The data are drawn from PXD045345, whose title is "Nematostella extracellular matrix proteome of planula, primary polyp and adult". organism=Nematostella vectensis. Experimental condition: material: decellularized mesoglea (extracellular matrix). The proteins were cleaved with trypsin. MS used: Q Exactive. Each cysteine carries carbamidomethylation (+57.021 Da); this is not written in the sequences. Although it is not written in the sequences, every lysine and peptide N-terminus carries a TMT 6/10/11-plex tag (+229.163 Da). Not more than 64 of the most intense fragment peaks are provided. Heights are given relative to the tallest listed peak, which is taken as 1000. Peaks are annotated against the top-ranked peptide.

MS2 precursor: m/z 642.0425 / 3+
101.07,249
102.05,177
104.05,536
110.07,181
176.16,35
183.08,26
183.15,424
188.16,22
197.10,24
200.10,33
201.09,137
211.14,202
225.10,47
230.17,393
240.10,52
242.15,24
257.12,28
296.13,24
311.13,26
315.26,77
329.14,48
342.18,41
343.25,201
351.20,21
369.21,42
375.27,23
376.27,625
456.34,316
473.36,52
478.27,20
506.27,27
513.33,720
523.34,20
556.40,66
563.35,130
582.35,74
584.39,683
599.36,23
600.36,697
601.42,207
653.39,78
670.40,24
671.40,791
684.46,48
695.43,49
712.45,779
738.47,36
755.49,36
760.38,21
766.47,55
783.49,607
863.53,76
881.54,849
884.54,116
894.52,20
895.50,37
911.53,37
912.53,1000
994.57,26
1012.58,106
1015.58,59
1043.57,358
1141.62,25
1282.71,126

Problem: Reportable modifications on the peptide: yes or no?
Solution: Negative.

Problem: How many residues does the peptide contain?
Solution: It has 13 residues.

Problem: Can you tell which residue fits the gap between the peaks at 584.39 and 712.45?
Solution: Observed 128.06, residue mass 128.06, matched to glutamine (Q).

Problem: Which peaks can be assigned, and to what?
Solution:
Imm-Q: 101.07
Imm-E: 102.05
Imm-M: 104.05
Imm-H: 110.07
int(AE-H2O): 183.08
int(PI-CO): 183.15
int(SH-CO): 197.10
int(QA): 200.10
int(AE): 201.09
int(PI): 211.14
int(SH): 225.10
intact tag: 230.17
int(LQ): 242.15
int(QQ): 257.12
int(ASH): 296.13
int(QAE-H2O): 311.13
a_1: 315.26
int(QAE): 329.14
int(MPI): 342.18
b_1: 343.25
int(PIAS): 369.21
y_1: 376.27
b_2: 456.34
int(PIASH): 506.27
y_2: 513.33
a_3: 556.40
y_3-H2O: 582.35
b_3: 584.39
y_3: 600.36
y_4-H2O: 653.39
y_4: 671.40
a_4: 684.46
b_4-NH3: 695.43
b_4: 712.45
a_5: 755.49
b_5-NH3: 766.47
b_5: 783.49
y_6-H2O: 863.53
y_6: 881.54
a_6: 884.54
b_6-H2O: 894.52
b_6-NH3: 895.50
b_6: 912.53
y_7-H2O: 994.57
y_7: 1012.58
a_7: 1015.58
b_7: 1043.57
y_8: 1141.62

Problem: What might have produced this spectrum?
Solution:
1. ILQQAEMPIASHK: confident, 99%

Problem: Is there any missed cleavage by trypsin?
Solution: Missed cleavages: none.

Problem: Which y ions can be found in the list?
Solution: y1, y2, y3, y4, y6, y7 and y8.